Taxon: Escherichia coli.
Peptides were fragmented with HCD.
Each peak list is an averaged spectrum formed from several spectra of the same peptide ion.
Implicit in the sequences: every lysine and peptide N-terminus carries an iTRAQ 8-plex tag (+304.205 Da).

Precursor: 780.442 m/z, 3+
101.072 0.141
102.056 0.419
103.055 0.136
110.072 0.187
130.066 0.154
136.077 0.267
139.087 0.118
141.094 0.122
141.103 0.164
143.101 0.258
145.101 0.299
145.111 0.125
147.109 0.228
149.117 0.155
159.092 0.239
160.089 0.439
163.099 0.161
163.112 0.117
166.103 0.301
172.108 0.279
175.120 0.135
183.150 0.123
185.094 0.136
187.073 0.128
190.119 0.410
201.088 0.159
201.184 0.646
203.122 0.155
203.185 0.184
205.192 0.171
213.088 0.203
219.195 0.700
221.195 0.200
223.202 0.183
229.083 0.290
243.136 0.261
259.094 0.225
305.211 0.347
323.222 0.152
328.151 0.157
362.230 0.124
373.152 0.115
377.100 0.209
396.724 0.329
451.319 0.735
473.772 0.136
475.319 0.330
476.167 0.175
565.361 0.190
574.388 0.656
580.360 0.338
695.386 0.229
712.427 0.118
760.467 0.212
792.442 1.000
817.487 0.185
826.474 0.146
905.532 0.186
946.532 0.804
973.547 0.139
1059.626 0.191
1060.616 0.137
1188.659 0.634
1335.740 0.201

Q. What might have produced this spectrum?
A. GLVWGELEFVLPDEK
Conf.: very strong, 99%
Alternatives: none

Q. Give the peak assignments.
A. 792.44 is y(4) | 946.53 is b(6) | 451.32 is y(1) | 574.39 is b(3) | 1188.66 is b(8) | 102.06 is E immonium | 305.21 is tag ion | 580.36 is y(2) | 475.32 is b(2) | 396.72 is y(4)++ | 159.09 is W immonium | 695.39 is y(3) | 760.47 is b(4) | 905.53 is y(5) | 817.49 is b(5) | 373.15 is int(WGE)

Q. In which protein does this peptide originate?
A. DNA helicase IV (helD, P15038), residues 51 to 65.